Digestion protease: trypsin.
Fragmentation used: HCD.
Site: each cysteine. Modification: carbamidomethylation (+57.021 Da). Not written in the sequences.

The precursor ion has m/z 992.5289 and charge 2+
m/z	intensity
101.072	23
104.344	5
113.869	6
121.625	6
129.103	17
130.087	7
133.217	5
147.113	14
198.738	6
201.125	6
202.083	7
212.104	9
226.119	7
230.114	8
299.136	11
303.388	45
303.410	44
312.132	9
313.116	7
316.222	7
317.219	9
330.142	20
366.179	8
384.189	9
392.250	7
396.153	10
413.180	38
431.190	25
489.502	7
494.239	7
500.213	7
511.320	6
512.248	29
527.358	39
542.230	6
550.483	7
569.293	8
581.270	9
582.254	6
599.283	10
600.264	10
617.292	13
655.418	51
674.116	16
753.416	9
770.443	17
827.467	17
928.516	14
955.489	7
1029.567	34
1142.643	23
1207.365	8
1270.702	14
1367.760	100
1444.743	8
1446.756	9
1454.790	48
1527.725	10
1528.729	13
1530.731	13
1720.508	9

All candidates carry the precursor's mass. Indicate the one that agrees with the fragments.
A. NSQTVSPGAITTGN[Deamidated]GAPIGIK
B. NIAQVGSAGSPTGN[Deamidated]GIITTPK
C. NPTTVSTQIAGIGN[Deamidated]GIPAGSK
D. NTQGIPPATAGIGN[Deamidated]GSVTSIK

The answer is A.

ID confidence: very high, 99%
Peak annotations: 147.113 is y1, 317.219 is y3, 527.358 is y5, 655.418 is y7, 770.443 is y8, 827.467 is y9, 928.516 is y10, 1029.567 is y11, 1142.643 is y12, 1270.702 is y14, 1367.760 is y15, 1454.790 is y16, 202.083 is b2, 330.142 is b3, 431.190 is b4, 617.292 is b6, 955.489 is b10, 129.103 is y1-H2O, 130.087 is y1-NH3, 753.416 is y8-NH3, 312.132 is b3-H2O, 313.116 is b3-NH3, 413.180 is b4-H2O, 512.248 is b5-H2O, 599.283 is b6-H2O, 600.264 is b6-NH3, 201.125 is int TV, 212.104 is int QT-H2O, 226.119 is int PGA, 230.114 is int QT, 101.072 is Q immonium